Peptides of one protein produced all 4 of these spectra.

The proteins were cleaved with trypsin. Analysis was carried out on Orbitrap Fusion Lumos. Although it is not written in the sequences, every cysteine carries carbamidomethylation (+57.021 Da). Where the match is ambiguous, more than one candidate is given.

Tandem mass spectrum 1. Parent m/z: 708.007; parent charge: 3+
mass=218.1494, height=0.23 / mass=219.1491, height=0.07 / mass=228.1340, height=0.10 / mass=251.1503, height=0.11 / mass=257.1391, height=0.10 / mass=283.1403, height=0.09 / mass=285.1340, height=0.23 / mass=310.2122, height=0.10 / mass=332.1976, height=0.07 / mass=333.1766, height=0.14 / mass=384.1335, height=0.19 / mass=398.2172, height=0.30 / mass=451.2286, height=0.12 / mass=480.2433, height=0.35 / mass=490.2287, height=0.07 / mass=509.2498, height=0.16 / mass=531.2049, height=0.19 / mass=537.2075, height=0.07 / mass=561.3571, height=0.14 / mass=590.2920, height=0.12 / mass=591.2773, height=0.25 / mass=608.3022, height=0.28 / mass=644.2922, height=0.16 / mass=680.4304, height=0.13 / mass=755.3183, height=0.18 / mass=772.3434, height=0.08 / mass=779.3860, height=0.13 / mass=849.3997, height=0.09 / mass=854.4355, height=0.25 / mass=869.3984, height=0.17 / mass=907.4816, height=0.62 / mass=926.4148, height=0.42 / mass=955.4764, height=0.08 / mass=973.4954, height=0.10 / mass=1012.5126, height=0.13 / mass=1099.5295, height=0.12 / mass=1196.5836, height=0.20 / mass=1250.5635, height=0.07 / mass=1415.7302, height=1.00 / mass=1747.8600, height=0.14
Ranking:
1. GPQLFHMDPSGTFVQFDAK: 99%
Peak annotations:
  218.15 y2
  333.18 y3
  480.24 y4
  608.30 y5
  854.44 y7
  955.48 y8
  1012.51 y9
  1099.53 y10
  1196.58 y11
  283.14 b3
  926.41 b8
  590.29 y5-H2O
  591.28 y5-NH3
  1250.56 b12-H2O
  384.13 int(HMD)
  398.22 int(LFH)
  490.23 int(VQFD)

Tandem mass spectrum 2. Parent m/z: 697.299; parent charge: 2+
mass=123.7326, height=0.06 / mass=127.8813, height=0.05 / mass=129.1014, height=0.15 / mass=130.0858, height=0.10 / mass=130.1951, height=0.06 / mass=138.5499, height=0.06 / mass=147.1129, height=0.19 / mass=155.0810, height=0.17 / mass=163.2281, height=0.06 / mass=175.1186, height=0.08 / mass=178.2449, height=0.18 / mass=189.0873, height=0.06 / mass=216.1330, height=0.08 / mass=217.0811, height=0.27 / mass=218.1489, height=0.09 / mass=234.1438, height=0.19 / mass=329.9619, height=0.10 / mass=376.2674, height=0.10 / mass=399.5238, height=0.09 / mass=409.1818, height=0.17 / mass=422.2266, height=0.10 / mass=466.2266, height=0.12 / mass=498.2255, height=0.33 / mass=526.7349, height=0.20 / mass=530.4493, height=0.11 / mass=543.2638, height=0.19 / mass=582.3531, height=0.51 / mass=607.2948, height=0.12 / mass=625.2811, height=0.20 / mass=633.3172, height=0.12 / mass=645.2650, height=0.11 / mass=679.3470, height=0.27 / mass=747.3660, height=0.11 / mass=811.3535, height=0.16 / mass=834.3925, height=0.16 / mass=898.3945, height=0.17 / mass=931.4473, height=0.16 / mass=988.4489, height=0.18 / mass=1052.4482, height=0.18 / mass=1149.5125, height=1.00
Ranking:
1. DEPGPSGM(+15.99)SSSQAK: 99%
Peak annotations:
  147.11 y1
  218.15 y2
  607.29 y6
  811.35 y8
  898.39 y9
  498.23 y10²⁺
  1052.45 y11
  526.73 y11²⁺
  1149.51 y12
  129.10 y1-H2O
  130.09 y1-NH3
  834.39 y9-CH4SO
  931.45 y10-CH4SO
  466.23 y10-CH4SO²⁺
  217.08 a2
  155.08 int(PG)

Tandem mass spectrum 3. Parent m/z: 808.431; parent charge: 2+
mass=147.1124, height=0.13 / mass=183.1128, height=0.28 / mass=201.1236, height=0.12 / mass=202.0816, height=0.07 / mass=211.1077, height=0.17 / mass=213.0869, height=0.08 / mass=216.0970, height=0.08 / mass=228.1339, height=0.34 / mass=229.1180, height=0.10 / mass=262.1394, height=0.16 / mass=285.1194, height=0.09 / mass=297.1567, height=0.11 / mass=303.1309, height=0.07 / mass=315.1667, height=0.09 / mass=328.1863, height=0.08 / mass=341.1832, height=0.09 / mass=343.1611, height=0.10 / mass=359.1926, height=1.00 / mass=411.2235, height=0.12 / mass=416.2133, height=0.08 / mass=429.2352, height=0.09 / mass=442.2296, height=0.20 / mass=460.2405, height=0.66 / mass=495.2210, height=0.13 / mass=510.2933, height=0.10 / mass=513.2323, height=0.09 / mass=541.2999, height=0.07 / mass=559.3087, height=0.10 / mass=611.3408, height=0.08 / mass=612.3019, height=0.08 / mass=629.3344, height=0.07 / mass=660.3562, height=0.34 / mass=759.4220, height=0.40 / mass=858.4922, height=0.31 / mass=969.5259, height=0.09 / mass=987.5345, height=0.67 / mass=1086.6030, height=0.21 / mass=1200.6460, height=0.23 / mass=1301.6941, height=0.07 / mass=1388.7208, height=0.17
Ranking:
1. LNSTNVEVVTVTPDK: 99%
Peak annotations:
  147.11 y1
  262.14 y2
  359.19 y3
  460.24 y4
  559.31 y5
  660.36 y6
  759.42 y7
  858.49 y8
  987.53 y9
  1086.60 y10
  1200.65 y11
  1301.69 y12
  1388.72 y13
  228.13 b2
  315.17 b3
  416.21 b4
  341.18 y3-H2O
  442.23 y4-H2O
  541.30 y5-H2O
  969.53 y9-H2O
  211.11 b2-NH3
  297.16 b3-H2O
  513.23 b5-NH3
  612.30 b6-NH3
  183.11 int(VT-H2O)
  201.12 int(VT)
  202.08 int(NS)
  213.09 int(PD)
  216.10 int(TN)
  229.12 int(VE)
  285.12 int(NST-H2O)
  303.13 int(NST)
  328.19 int(VEV)
  343.16 int(NVE)
  429.24 int(EVVT)

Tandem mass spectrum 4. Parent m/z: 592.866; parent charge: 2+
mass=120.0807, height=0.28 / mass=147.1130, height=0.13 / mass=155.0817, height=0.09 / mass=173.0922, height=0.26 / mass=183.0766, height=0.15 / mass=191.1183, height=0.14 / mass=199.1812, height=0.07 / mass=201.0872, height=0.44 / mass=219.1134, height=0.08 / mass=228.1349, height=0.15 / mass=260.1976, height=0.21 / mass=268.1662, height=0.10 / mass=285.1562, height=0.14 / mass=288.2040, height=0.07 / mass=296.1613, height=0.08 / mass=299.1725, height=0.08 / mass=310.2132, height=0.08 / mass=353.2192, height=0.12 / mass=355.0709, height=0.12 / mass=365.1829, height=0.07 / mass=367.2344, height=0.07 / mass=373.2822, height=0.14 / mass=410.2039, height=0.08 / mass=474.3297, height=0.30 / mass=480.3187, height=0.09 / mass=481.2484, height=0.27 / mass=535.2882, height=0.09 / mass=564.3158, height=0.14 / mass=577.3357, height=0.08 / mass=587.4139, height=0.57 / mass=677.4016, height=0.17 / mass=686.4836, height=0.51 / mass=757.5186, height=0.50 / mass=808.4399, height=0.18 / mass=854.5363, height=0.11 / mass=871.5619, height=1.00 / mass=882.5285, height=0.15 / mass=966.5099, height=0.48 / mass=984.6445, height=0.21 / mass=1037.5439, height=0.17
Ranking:
1. EAINAVLTILK: 99%
Peak annotations:
  147.11 y1
  260.20 y2
  373.28 y3
  474.33 y4
  587.41 y5
  686.48 y6
  757.52 y7
  871.56 y8
  984.64 y9
  201.09 b2
  854.54 y8-NH3
  183.08 b2-H2O
  296.16 b3-H2O
  410.20 b4-H2O
  173.09 a2
  228.13 int(IN)
  285.16 int(NAV)
  299.17 int(AIN)
Another precursor seems to contribute: FAGTMLFELR, charge 2, m/z 592.81; its peaks: b2 219.11, y2 288.20, y4 564.32, y5 677.40, y6 808.44, y8 966.51, y9 1037.54

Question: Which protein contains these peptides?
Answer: Proteasome subunit alpha type (g.15575, A0A1B6EX92, Cuerna arida).

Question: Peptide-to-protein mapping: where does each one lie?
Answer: GPQLFHMDPSGTFVQFDAK (150-168), EAINAVLTILK (193-203), LNSTNVEVVTVTPDK (210-224), DEPGPSGMSSSQAK (247-260).

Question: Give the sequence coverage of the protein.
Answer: 59 of 261 residues; coverage 23%.